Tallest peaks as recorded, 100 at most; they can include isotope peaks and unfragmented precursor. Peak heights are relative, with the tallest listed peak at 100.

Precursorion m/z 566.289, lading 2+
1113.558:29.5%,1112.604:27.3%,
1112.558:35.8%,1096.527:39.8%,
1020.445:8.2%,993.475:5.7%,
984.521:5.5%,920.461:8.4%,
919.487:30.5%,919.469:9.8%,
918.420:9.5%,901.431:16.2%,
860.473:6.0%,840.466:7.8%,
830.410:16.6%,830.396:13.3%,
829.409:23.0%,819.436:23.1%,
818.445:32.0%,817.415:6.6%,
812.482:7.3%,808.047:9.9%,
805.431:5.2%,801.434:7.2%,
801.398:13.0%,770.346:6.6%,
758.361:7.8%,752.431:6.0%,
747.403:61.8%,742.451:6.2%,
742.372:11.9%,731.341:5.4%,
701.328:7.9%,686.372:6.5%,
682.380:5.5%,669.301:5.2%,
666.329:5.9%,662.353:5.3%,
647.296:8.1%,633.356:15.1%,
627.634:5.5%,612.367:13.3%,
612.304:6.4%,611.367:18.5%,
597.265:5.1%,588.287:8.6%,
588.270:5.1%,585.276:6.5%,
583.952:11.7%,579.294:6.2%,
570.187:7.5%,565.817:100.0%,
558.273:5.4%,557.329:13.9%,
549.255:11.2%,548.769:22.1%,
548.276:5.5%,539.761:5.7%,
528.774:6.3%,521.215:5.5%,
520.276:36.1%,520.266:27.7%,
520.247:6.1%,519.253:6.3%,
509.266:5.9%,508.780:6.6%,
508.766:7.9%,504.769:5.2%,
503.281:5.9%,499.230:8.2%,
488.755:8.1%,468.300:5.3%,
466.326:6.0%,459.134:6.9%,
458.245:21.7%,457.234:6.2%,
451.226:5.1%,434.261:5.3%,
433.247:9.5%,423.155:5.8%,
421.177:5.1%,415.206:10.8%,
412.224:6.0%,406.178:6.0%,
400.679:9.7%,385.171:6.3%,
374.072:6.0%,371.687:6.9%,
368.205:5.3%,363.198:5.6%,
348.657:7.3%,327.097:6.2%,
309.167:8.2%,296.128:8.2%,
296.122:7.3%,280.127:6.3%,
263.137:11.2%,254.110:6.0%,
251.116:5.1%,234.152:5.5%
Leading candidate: N[Deamidated]PTANISASQK
ID confidence: firm, 98%
Lower-ranked matches: nothing close
PTMs: deamidation on N1
Elemental formula: C46H78N14O19
Monoisotopic mass: 1130.5568 Da
Matched intensity: 20%
Bond coverage: 7 of 10
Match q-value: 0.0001
Order taken from the database: A8-K11
Fragment matches: 296.122: b3-H2O, 385.171: b4, 433.247: y4, 508.766: y10 2+, 509.266: y10 2+ iso1, 520.276: y5, 612.304: b6, 633.356: y6, 747.403: y7, 801.398: y8-NH3, 818.445: y8, 919.487: y9

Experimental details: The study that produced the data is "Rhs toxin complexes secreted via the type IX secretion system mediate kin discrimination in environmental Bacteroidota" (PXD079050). The specimen is from Chryseobacterium nematophagum. The sample: material: culture supernatant (secreted proteins); genotype: wild type; time: overnight culture; extract: TCA precipitation. Peptides were generated by digestion with trypsin. Data acquired on timsTOF HT.